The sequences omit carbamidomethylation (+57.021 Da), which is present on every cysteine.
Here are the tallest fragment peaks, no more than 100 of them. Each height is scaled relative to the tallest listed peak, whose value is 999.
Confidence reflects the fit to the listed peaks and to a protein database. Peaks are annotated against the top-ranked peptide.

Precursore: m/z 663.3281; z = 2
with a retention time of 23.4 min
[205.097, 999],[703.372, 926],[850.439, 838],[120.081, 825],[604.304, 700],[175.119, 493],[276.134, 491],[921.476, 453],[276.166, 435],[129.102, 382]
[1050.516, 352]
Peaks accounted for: 120.081: imm(F) | 175.119: y1 | 205.097: b2 | 276.134: b3 | 276.166: y2 | 604.304: y5 | 703.372: y6 | 850.439: y7 | 921.476: y8 | 1050.516: y9
What it could be:
1) FGAEAFVAQETR: 99%
PTMs: none
Formula: C59H88N16O19
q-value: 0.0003

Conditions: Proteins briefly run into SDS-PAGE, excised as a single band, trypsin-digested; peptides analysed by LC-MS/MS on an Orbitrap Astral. Conditions of this sample: material: biological traces on historical clothing; extract: SDS-PAGE single band, trypsin digest. The proteins had been digested by trypsin. What were the spectra measured on? Orbitrap Astral.